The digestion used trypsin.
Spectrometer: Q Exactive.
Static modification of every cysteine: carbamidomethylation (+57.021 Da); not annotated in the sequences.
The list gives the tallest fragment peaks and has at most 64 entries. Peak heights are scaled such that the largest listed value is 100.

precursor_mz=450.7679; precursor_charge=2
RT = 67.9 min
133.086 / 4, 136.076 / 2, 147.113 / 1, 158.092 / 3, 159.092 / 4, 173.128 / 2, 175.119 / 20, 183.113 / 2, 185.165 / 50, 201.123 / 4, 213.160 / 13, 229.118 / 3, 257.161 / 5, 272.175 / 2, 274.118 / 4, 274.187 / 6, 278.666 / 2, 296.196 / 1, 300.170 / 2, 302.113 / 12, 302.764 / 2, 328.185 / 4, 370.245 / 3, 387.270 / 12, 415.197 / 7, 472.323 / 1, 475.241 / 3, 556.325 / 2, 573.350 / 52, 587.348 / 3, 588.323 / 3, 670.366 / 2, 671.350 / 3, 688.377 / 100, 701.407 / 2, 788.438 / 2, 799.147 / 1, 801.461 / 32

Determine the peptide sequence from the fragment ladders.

The precursor at m/z 450.7679, charge 2+, has a neutral mass of 899.521 Da.

y series, reading in from the C-terminus, initial value water plus a proton (19.018):
y1 175.119: +156.101 = R
y2 274.187: +99.068 = V
y3 387.270: +113.083 = L/I
y4 573.350: +186.080 = W
y5 688.377: +115.027 = D
y6 801.461: +113.084 = L/I
What is left from the last y ion to MH+: 99.07 = V

b ladder (N-terminus first), start = proton (1.007):
b2 213.160: +212.153 = tentatively L/I + V, order unknown
b3 328.185: +115.025 = D

The matched peptide is VLDWIVR, calculated mass 899.523 Da. The mass differences alone cannot distinguish L from I.

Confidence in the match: 0.99
Identified fragments: 175.119 -> y1 +R | 274.187 -> y2 +V | 387.270 -> y3 +I | 573.350 -> y4 +W | 688.377 -> y5 +D | 801.461 -> y6 +L | 213.160 -> b2 +VL | 328.185 -> b3 +D | 158.092 -> y1-NH3 | 257.161 -> y2-NH3 | 370.245 -> y3-NH3 | 556.325 -> y4-NH3 | 278.666 -> y4-NH3^2+ | 670.366 -> y5-H2O | 671.350 -> y5-NH3 | 185.165 -> a2 | 201.123 -> internal-LD-CO | 229.118 -> internal-LD | 272.175 -> internal-WI-CO | 274.118 -> internal-DW-CO | 300.170 -> internal-WI | 302.113 -> internal-DW | 415.197 -> internal-LDW | 159.092 -> immonium W